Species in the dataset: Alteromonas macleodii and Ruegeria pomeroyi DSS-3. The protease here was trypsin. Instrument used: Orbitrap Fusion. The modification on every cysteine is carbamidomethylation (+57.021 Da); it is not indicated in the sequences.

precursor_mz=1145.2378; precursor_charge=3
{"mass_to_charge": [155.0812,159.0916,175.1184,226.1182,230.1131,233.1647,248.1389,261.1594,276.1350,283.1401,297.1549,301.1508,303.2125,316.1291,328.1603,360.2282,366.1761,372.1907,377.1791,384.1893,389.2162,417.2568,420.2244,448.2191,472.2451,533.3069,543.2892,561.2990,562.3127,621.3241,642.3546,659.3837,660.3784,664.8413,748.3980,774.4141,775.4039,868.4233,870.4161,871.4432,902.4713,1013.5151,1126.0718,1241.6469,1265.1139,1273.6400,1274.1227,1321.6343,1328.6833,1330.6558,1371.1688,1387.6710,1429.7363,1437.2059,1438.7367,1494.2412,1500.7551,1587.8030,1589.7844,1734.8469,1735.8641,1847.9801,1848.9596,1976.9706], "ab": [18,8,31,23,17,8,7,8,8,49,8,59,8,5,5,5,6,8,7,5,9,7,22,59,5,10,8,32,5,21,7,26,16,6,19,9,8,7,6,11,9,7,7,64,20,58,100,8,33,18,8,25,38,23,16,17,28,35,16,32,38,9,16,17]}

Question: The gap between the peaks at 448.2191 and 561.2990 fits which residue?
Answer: The gap is 113.0799, which matches leucine or isoleucine (L/I), residue mass 113.0841.

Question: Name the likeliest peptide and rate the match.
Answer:
* ATQFIVNNPQASWEIFSATSPELQDELNKR, secure

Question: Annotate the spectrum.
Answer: 155.0812 b2-H2O; 159.0916 W immonium; 175.1184 y1; 226.1182 int(PQ); 230.1131 int(TQ); 233.1647 int(FI-CO); 248.1389 int(QF-CO); 261.1594 int(FI); 276.1350 int(QF); 283.1401 b3-H2O; 297.1549 int(PQA); 301.1508 b3; 303.2125 y2; 316.1291 int(WE); 328.1603 int(VNN); 360.2282 int(FIV); 377.1791 int(TQF); 384.1893 int(PQAS); 389.2162 int(QFI); 417.2568 y3; 420.2244 a4; 448.2191 b4; 533.3069 a5; 543.2892 b5-H2O; 561.2990 b5; 621.3241 y10++; 642.3546 b6-H2O; 659.3837 y5; 660.3784 b6; 664.8413 y11++; 774.4141 b7; 871.4432 b8-NH3; 902.4713 y7; 1241.6469 y10; 1265.1139 y22-NH3++; 1273.6400 y22++; 1321.6343 y23-H2O++; 1328.6833 y11; 1330.6558 y23++; 1387.6710 y24++; 1429.7363 y12; 1437.2059 y25++; 1500.7551 y13; 1587.8030 y14; 1734.8469 y15; 1735.8641 y15 M+1; 1847.9801 y16; 1976.9706 y17

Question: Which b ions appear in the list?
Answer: b3, b4, b5, b6 and b7.

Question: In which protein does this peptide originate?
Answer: ABC transporter, periplasmic substrate-binding protein (SPO0050, Q5LWK7, Ruegeria pomeroyi), residues 267 to 296.